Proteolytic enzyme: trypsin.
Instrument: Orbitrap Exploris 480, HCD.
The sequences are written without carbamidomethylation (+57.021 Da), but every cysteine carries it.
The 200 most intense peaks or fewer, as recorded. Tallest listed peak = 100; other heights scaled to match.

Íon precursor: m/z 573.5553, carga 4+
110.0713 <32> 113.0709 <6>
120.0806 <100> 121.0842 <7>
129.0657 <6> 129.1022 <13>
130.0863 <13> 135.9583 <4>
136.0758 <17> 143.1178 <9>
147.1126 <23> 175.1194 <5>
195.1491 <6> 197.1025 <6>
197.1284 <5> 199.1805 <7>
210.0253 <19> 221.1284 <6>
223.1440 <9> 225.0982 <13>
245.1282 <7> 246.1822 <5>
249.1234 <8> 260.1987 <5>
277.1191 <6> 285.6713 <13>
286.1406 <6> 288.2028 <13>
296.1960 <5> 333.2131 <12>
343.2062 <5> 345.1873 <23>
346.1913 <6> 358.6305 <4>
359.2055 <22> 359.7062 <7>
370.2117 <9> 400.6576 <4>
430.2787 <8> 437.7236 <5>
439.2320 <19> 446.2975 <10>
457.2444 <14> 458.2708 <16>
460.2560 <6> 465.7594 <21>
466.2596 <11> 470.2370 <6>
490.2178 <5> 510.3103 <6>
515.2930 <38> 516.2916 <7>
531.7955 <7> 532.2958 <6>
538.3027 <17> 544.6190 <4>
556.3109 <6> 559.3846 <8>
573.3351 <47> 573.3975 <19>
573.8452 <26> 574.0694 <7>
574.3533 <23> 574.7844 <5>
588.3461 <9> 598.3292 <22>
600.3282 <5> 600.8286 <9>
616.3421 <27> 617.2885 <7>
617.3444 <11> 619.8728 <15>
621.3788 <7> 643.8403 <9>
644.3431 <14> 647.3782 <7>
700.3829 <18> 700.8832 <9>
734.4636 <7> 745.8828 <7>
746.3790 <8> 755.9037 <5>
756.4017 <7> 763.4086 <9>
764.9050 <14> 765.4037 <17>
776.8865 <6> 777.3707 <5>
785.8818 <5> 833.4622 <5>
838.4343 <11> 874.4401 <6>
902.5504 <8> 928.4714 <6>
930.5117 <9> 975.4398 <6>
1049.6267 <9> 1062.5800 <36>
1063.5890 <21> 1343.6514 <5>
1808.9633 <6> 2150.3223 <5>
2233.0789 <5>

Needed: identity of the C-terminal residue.
K, lysine.

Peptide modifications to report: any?
The answer is no.

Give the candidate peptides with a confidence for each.
- RSTIGTFEISHPNEYLISVK | 0.99

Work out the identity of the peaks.
imm. H (110.0713); imm. F (120.0806); imm. F M+1 (121.0842); y1-H2O (129.1022); y1-NH3 (130.0863); imm. Y (136.0758); y1 (147.1126); SH-CO internal (197.1025); b4-NH3^2+ (221.1284); SH internal (225.0982); y2 (246.1822); TF internal (249.1234); FE internal (277.1191); y3 (333.2131); b3 (345.1873); b3 M+1 (346.1913); a4 (430.2787); b8-H2O^2+ (437.7236); y4 (446.2975); b4 (458.2708); b5 (515.2930); b5 M+1 (516.2916); y9^2+ (531.7955); y9^2+ M+1 (532.2958); y5 (559.3846); a6 (588.3461); b6-H2O (598.3292); y10^2+ (600.3282); b6 (616.3421); PNEYL internal (617.2885); b6 M+1 (617.3444); y11^2+ (643.8403); y12^2+ (700.3829); y12^2+ M+1 (700.8832); b7-NH3 (746.3790); y13-H2O^2+ (755.9037); y13-H2O^2+ M+1 (756.4017); b7 (763.4086); y13^2+ (764.9050); y13^2+ M+1 (765.4037); y14^2+ (838.4343); b8-H2O (874.4401); y9 (1062.5800); y9 M+1 (1063.5890)

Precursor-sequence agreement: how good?
The error is -1.6 ppm, given a calculated m/z of 573.5562.